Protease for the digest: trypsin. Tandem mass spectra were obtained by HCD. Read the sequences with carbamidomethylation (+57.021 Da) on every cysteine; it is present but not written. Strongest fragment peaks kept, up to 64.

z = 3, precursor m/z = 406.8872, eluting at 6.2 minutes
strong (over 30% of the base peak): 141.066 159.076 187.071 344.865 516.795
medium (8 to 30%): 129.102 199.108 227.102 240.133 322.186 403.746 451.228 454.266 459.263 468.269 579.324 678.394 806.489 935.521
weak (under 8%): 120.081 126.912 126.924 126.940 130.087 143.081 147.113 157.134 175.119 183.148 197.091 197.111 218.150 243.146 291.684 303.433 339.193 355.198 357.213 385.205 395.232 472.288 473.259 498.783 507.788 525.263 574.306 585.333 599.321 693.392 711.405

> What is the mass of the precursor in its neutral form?
The neutral mass is 1217.640 Da, from (m/z − 1.00728) × 3.

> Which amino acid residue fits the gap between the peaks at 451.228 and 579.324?
Difference 128.096, in line with lysine (K) (residue mass 128.095).

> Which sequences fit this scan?
ADPEKVKEFR - confident, 99%

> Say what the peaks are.
mz,ion
120.081,Imm-F
159.076,a2
175.119,y1
187.071,b2
199.108,int. PE-CO
227.102,int. PE
322.186,y2
344.865,y8^3
355.198,int. PEK
357.213,int. EKV
395.232,y6-NH3^2
403.746,y6^2
451.228,y3
454.266,int. PEKV
459.263,y7-H2O^2
468.269,y7^2
507.788,y8-H2O^2
516.795,y8^2
574.306,y9^2
579.324,y4
678.394,y5
711.405,int. PEKVKE
806.489,y6
935.521,y7